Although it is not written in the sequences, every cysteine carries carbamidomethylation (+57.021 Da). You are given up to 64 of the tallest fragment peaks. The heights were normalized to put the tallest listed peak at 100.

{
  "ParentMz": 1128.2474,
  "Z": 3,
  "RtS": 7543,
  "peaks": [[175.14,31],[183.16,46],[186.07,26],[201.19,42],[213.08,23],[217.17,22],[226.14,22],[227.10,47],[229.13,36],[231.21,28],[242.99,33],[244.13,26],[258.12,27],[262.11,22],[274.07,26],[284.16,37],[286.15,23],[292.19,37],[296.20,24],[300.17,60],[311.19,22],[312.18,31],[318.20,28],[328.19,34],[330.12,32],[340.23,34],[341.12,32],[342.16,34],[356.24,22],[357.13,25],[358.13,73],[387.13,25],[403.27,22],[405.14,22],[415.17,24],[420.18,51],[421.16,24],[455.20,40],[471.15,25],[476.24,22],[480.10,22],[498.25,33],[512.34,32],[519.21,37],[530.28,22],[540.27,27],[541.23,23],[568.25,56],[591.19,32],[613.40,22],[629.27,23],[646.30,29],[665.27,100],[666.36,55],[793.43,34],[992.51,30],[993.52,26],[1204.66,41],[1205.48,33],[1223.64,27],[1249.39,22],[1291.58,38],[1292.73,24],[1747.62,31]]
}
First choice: FGISEGMVMAAGPGGKDIFLLSPDAGAKPGHQVK
Posterior probability: 90%
Could also be: none close
Modified residues: none
Explained intensity: 33%
Bond coverage: 10 of 33
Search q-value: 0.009
Species: Escherichia coli
Observed mass: 3381.720 Da
Stretches of unproven order: F1-I3, E5-G6, M7-A10, A11-L21, P23-D24, A25-A27, G30-K34
Interpreted peaks: y2-NH3 (229.13) | b6^2 (296.20) | b3 (318.20) | y3-H2O (356.24) | y3-NH3 (357.13) | b4-H2O (387.13) | b4 (405.14) | b10^2 (512.34) | y5 (568.25) | b6 (591.19) | y13^2 (646.30) | y6 (665.27) | y6 iso1 (666.36) | y7 (793.43) | y10 (992.51) | y12 (1204.66) | y12 iso1 (1205.48) | y13 (1291.58) | y13 iso1 (1292.73)

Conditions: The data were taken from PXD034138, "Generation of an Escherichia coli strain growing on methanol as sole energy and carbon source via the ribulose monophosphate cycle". Sample: Escherichia coli. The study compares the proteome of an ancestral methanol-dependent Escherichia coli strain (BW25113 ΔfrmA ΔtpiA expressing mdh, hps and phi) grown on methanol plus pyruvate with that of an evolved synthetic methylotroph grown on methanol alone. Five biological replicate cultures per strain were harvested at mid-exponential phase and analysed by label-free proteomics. Sample conditions: material: cells. The proteins were cleaved with trypsin. Spectra were acquired on Orbitrap Fusion Lumos. Fragment masses are of low resolution, good to about 0.5 m/z.